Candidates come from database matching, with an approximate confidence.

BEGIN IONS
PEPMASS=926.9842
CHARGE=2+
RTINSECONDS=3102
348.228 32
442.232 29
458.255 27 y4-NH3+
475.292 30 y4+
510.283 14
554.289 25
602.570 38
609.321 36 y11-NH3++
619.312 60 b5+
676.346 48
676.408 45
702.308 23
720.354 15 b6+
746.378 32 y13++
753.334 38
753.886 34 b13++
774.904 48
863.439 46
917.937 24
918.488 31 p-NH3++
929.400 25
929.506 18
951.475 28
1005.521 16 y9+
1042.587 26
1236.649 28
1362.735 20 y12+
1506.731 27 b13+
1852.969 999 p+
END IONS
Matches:
1. FTLEQTKTNDSLQISK	90%
Mods: none; Formula: C80H133N21O29; Explained intensity: 71%; From protein: TonB-dependent receptor (Fjoh_3901, A5FD15); Location: 55-70; Taxon: Flavobacterium johnsoniae; Residues the ladder does not order: F1-L3, T8-L12, I14-K16

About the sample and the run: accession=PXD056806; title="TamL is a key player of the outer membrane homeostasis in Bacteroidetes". Sample organism: Flavobacterium johnsoniae. Sample details: medium: CYE medium. The sample was digested using trypsin. Recorded on timsTOF Pro.